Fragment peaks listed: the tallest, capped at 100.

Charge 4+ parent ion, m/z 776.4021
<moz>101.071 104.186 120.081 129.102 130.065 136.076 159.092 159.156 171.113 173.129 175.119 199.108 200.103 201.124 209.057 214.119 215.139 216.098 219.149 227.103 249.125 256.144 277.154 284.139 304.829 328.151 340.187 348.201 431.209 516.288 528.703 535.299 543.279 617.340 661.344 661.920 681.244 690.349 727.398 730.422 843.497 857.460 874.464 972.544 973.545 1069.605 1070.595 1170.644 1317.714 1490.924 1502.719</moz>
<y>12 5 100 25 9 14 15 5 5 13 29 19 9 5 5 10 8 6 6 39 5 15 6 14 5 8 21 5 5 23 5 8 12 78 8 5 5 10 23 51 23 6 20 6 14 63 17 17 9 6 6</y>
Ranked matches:
#1 ALKEDGIFVAQTDNPWFTPELITNVQR: high
PTMs: none | Chemical formula: C141H216N36O43 | Error: -0.9 ppm | Matched intensity: 78% | Cleavages seen: 12 of 26 | Organism: Bacillus subtilis | Measured neutral mass: 3101.579 Da
Marked peaks:
101.071: immonium Q
120.081: immonium F
159.092: immonium W
171.113: internal GI
175.119: y(1)
199.108: internal TP
200.103: internal AQ
214.119: internal NV
215.139: internal IT
216.098: internal TN
227.103: internal PE
249.125: internal FT
256.144: internal PW-CO
284.139: internal PW
328.151: internal TPE
340.187: internal PEL
431.209: internal PWF
516.288: y(4)
535.299: y(9)^2
617.340: y(5)
727.398: b(7)
730.422: y(6)
843.497: y(7)
874.464: b(8)
972.544: y(8)
973.545: b(9)
1069.605: y(9)
1170.644: y(10)
1317.714: y(11)

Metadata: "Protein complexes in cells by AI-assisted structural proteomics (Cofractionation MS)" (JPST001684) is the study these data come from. The sample originates from Bacillus subtilis subsp. subtilis str. 168. Recorded for this sample: strain: 168. The digestion used trypsin. Acquired on Q Exactive.